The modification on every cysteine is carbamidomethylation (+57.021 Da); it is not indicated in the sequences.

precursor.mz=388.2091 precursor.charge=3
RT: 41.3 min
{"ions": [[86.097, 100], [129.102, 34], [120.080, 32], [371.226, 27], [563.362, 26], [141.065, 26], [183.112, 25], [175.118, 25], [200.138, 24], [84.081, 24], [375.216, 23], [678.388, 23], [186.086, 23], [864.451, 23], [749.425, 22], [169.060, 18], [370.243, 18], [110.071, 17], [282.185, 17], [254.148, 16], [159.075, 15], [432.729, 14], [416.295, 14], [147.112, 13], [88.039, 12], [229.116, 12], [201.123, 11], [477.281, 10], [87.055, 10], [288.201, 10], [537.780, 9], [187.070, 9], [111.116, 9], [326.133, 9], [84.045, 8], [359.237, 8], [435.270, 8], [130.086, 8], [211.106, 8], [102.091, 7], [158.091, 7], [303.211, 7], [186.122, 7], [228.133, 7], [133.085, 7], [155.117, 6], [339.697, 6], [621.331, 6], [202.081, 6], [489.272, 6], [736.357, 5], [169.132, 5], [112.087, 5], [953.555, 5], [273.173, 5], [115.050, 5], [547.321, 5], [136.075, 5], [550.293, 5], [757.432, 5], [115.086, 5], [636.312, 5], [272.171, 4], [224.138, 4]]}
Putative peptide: ANLDADFLRK
Est. probability: 0.90
Mass error: -7.5 ppm; Share of listed intensity explained: 63%; Observed mass: 1161.605 Da; Order not fixed by the main ion series: A1-N2
Ions assigned: 84.081 [immonium K-NH3] | 86.097 [immonium L/I] | 87.055 [immonium N] | 88.039 [immonium D] | 112.087 [immonium R-NH3] | 120.080 [immonium F] | 129.102 [y1-H2O] | 130.086 [y1-NH3] | 147.112 [y1] | 158.091 [a2] | 159.075 [int. DA-CO] | 169.060 [b2-NH3] | 186.086 [b2] | 187.070 [int. DA] | 200.138 [y3-NH3^2] | 201.123 [int. LD-CO] | 228.133 [int. NL] | 229.116 [int. LD] | 282.185 [y4^2] | 303.211 [y2] | 339.697 [y5^2] | 375.216 [y6^2] | 416.295 [y3] | 432.729 [y7^2] | 489.272 [y8^2] | 537.780 [y9-NH3^2] | 563.362 [y4] | 678.388 [y5] | 749.425 [y6] | 864.451 [y7]

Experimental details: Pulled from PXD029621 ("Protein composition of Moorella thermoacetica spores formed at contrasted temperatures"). Species of origin: Moorella thermoacetica ATCC 39073. Recorded for this sample: strain: ATCC 39073; material: spores; treatment: sporulation at 55 °C; medium: meat liver agar; extract: total spore protein extract. enzyme=trypsin. Which instrument and fragmentation? Exactive Plus and HCD.